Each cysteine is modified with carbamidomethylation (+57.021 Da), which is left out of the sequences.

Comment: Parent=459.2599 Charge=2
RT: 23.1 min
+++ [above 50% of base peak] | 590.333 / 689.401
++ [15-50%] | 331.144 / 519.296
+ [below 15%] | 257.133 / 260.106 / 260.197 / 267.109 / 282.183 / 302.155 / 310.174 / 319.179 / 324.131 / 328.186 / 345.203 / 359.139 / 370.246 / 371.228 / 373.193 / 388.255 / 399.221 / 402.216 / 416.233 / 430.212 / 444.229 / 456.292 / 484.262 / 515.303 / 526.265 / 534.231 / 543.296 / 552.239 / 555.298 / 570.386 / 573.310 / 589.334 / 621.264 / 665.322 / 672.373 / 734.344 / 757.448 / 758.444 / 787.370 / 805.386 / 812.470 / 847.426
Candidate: DLVAMQIK [very high, 99%]
Mods: none
Formula: C40H72N10O12S
Error: +0.1 ppm
Explained intensity: 83%
Bonds covered: 5 of 7
Protein: Propionyl-CoA carboxylase, alpha subunit (pccA, Q1DDA2)
Position in protein: 309-316
Protein's organism: Myxococcus xanthus
Assigned peaks:
260.197 y2 +IK
388.255 y3 +Q
519.296 y4 +M
590.333 y5 +A
689.401 y6 +V
345.203 y6++
328.186 b3 +DLV
399.221 b4 +A
370.246 y3-H2O
371.228 y3-NH3
573.310 y5-NH3
672.373 y6-NH3
310.174 b3-H2O
260.106 internal-MQ
302.155 internal-VAM
331.144 internal-AMQ
373.193 internal-MQI
430.212 internal-VAMQ
444.229 internal-AMQI

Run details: Sample species: Myxococcus xanthus DK 1622. Recorded for this sample: strain: DK1622 background; material: cells. Enzymatic digestion was performed using trypsin. Note that the data were acquired on Orbitrap Exploris 480 with HCD fragmentation.